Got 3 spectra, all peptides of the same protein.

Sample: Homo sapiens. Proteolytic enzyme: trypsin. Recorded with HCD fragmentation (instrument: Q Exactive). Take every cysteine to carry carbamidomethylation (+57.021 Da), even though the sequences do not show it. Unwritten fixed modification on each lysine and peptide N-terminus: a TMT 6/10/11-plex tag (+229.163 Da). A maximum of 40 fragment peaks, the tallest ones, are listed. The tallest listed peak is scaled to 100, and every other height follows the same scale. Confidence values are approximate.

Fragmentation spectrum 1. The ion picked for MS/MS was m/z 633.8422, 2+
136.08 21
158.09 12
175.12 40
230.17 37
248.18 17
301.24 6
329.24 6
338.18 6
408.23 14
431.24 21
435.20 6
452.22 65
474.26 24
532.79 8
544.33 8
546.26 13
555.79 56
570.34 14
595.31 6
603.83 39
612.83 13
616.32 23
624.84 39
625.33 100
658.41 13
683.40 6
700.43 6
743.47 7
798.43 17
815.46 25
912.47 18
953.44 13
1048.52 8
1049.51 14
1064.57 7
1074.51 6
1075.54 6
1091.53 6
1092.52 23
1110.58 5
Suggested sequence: SNLRDNYR
How sure: 0.99
Next best: n/a
Matched peaks: 175.12 y1+; 338.18 y2+; 452.22 y3+; 431.24 b2+; 544.33 b3+; 700.43 b4+; 815.46 b5+; 408.23 b5++; 158.09 y1-NH3+; 435.20 y3-NH3+; 683.40 b4-NH3+; 798.43 b5-NH3+; 912.47 b6-NH3+; 1075.54 b7-NH3+; 624.84 precursor-H2O++; 625.33 precursor-NH3++; 136.08 imm(Y); 230.17 cleaved tag

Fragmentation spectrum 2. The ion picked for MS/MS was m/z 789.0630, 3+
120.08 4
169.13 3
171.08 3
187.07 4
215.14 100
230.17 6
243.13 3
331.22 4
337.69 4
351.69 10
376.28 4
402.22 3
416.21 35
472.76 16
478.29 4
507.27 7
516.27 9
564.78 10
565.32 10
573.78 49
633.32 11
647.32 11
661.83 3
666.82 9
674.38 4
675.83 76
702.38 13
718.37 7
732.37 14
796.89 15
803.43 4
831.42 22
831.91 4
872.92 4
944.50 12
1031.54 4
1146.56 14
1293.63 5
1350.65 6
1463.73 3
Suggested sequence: TFSHELSDFGLESTAGEIPV
How sure: 0.99
Next best: n/a
Matched peaks: 215.14 y2+; 331.22 b1+; 478.29 b2+; 565.32 b3+; 702.38 b4+; 351.69 b4++; 831.42 b5+; 416.21 b5++; 944.50 b6+; 472.76 b6++; 1031.54 b7+; 516.27 b7++; 1146.56 b8+; 573.78 b8++; 1293.63 b9+; 647.32 b9++; 1350.65 b10+; 675.83 b10++; 1463.73 b11+; 732.37 b11++; 796.89 b12++; 507.27 b7-H2O++; 564.78 b8-H2O++; 666.82 b10-H2O++; 674.38 a4+; 803.43 a5+; 187.07 internal GE; 243.13 internal EL; 120.08 imm(F); 230.17 cleaved tag

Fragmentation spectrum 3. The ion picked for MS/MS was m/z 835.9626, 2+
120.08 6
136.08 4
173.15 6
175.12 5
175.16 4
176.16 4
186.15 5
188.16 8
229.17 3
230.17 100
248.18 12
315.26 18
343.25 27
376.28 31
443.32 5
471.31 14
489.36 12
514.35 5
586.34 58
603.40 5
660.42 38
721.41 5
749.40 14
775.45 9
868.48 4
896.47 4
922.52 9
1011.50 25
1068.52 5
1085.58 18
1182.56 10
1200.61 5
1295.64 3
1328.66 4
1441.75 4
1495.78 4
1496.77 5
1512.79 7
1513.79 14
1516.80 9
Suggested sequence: LQDYFDGNLK
How sure: 0.99
Next best: n/a
Matched peaks: 376.28 y1+; 489.36 y2+; 603.40 y3+; 660.42 y4+; 775.45 y5+; 922.52 y6+; 1085.58 y7+; 1200.61 y8+; 1328.66 y9+; 343.25 b1+; 471.31 b2+; 586.34 b3+; 749.40 b4+; 896.47 b5+; 1011.50 b6+; 1068.52 b7+; 1182.56 b8+; 1295.64 b9+; 315.26 a1+; 443.32 a2+; 721.41 a4+; 868.48 a5+; 120.08 imm(F); 136.08 imm(Y); 230.17 cleaved tag

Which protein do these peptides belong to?
Protein disulfide-isomerase A3 (PDIA3, P30101).

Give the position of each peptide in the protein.
SNLRDNYR (176-183), TFSHELSDFGLESTAGEIPV (306-325), LQDYFDGNLK (353-362).

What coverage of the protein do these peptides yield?
The peptides cover 38 of the 505 residues, i.e. 8%.